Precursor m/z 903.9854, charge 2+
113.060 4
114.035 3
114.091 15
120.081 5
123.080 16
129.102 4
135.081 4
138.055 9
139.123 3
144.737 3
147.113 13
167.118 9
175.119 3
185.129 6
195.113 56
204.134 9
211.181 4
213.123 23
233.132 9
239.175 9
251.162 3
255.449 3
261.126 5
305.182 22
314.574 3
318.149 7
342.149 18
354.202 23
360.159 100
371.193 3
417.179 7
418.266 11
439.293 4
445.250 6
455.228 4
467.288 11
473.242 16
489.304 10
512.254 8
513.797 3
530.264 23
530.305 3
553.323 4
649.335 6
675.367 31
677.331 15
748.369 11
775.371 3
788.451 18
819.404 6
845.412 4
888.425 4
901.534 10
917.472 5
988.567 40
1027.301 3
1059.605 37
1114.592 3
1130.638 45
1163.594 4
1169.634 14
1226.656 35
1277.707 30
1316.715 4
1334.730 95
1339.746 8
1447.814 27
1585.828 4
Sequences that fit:
1) [Acetyl]-VAM[Oxidation]IGFAASLLGEAITGK (75%)
Marked peaks: a1 = 114.09; imm(F) = 120.08; y1-H2O = 129.10; y1 = 147.11; a2 = 185.13; b2-H2O = 195.11; y2 = 204.13; b2 = 213.12; int. M[Oxidation]I-CO = 233.13; int. M[Oxidation]I = 261.13; y3 = 305.18; int. M[Oxidation]IG = 318.15; b3-H2O = 342.15; b3 = 360.16; int. LGEA = 371.19; y4 = 418.27; a4 = 445.25; b4-H2O = 455.23; b4 = 473.24; y5 = 489.30; b5-H2O = 512.25; b5 = 530.26; y11(2+) = 530.31; a6 = 649.34; y7 = 675.37; b6 = 677.33; b7 = 748.37; y8 = 788.45; b8 = 819.40; b9-H2O = 888.43; y9 = 901.53; y10 = 988.57; y11 = 1059.61; b11-H2O = 1114.59; y12 = 1130.64; y13 = 1277.71; y14-H2O = 1316.72; y14 = 1334.73; y15 = 1447.81; b16-H2O = 1585.83

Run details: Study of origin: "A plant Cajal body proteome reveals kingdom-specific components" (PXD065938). Sample source (organism): Nicotiana benthamiana. Sample details: material: leaf nuclear fractions and isolated Cajal bodies; extract: fluorescence-activated sorted nuclei and particles, crosslink reversed; method: label-free, Orbitrap Exploris 480, top20 HCD; pooled peak list. Proteins were digested with trypsin. Where isotope peaks gave a fragment's charge, it was converted to its singly charged m/z.